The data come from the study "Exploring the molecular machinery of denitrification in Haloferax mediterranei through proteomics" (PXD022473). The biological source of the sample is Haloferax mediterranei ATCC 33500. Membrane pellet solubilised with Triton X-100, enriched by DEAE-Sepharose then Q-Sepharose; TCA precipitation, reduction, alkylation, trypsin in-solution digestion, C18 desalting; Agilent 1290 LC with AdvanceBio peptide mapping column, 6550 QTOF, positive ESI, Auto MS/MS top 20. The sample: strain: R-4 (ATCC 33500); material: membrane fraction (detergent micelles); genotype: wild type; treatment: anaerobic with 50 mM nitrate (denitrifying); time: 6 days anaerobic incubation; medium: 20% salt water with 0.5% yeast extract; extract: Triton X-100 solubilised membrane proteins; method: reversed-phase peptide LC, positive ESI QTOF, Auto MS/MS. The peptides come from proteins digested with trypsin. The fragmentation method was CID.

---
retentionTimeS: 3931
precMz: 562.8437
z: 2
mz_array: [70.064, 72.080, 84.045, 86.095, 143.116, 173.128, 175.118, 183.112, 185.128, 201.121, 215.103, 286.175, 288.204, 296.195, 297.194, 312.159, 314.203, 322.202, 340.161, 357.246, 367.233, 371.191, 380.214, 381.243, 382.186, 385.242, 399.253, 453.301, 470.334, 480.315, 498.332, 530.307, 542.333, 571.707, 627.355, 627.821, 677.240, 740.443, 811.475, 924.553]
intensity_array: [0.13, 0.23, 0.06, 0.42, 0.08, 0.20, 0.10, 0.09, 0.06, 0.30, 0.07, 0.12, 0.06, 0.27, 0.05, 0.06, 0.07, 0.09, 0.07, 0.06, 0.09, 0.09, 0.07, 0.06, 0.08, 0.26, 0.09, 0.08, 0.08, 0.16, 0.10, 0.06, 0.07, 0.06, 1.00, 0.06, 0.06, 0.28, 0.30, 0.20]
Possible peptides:
* VTIALPQNLR [confident, 99%]
Theoretical neutral mass: 1123.6713 Da
Explained intensity: 81%
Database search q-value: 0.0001
Protein: AAA family ATPase (spoVK, I3R831)
Residues: 94-103
Precursor neutral mass: 1123.673 Da
Order not shown by the fragments: V1-T2, Q7-N8
Fragment matches: 175.118 (y1) | 288.204 (y2) | 530.307 (y4) | 627.355 (y5) | 740.443 (y6) | 811.475 (y7) | 924.553 (y8) | 201.121 (b2) | 314.203 (b3) | 385.242 (b4) | 498.332 (b5) | 183.112 (b2-H2O) | 296.195 (b3-H2O) | 367.233 (b4-H2O) | 480.315 (b5-H2O) | 173.128 (a2) | 357.246 (a4) | 470.334 (a5) | 185.128 (IA internal) | 286.175 (TIA internal) | 340.161 (PQN internal) | 70.064 (P immonium) | 72.080 (V immonium) | 84.045 (Q-NH3 immonium) | 86.095 (L/I immonium)